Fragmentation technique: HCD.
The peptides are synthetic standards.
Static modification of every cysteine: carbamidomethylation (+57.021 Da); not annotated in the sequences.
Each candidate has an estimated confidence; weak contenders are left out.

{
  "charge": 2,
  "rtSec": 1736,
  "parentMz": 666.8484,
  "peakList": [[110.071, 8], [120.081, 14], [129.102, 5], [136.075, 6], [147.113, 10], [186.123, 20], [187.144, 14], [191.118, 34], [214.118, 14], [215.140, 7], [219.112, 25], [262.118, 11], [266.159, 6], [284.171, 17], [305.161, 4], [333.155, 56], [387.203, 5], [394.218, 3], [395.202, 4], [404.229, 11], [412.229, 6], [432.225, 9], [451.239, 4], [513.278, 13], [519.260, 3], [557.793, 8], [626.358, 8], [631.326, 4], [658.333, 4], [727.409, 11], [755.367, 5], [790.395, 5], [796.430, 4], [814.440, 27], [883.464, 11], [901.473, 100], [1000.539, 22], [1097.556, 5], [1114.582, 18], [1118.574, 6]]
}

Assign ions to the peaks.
{"110.071": "immonium H", "120.081": "immonium F", "129.102": "y1-H2O+", "147.113": "y1+", "186.123": "internal-NV-CO", "187.144": "internal-TL-CO", "191.118": "a2+", "214.118": "internal-NV", "215.140": "internal-TL", "219.112": "b2+", "262.118": "internal-FN", "266.159": "y2-H2O+", "284.171": "y2+", "305.161": "a3+", "333.155": "b3+", "394.218": "y3-H2O+", "395.202": "y3-NH3+", "404.229": "a4+", "412.229": "y3+", "432.225": "b4+", "451.239": "y8++", "513.278": "y4+", "519.260": "b5+", "557.793": "y10++", "626.358": "y5+", "631.326": "y11++", "658.333": "precursor-NH3++", "727.409": "y6+", "796.430": "y7-H2O+", "814.440": "y7+", "883.464": "y8-H2O+", "901.473": "y8+", "1000.539": "y9+", "1097.556": "y10-NH3+", "1114.582": "y10+"}

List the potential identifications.
AFNVSSTLTQHK (99%)

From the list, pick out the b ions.
b2, b3, b4 and b5.

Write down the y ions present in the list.
y1, y2, y3, y4, y5, y6, y7, y8, y9, y10 and y11.

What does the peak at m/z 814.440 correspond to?
Assignment for m/z 814.440: y7+, i.e. the last 7 residues (STLTQHK), charge 1+.

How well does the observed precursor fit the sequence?
From the calculated m/z, 666.8490, an error of -0.8 ppm follows.